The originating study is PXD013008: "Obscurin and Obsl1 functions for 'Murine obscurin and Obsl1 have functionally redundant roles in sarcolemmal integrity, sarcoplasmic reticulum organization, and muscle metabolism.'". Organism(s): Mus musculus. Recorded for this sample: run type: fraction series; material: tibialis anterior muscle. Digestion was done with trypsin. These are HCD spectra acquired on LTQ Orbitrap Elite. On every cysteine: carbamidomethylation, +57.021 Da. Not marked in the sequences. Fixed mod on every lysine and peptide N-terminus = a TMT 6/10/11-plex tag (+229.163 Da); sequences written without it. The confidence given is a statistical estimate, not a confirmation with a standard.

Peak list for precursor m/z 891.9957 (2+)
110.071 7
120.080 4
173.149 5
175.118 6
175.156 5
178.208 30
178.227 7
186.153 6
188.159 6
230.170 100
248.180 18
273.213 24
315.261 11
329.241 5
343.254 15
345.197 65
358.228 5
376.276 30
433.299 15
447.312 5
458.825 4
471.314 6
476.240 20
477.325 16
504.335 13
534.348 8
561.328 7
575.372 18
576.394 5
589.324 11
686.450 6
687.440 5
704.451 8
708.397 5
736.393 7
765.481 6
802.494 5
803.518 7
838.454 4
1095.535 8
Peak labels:
m/z 376.276: y1
m/z 433.299: y2
m/z 504.335: y3
m/z 575.372: y4
m/z 802.494: y6
m/z 345.197: b1
m/z 476.240: b2
m/z 589.324: b3
m/z 736.393: b4
m/z 1095.535: b8
m/z 561.328: a3
m/z 708.397: a4
m/z 120.080: immonium F
m/z 230.170: whole tag
Best match: N(deam)MLFSGTNIAAGK - secure
Theoretical neutral mass: 1781.9752 Da
Precursor error: +1.0 ppm
Cleavages seen: 10 of 12
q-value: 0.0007
Precursor neutral mass: 1781.977 Da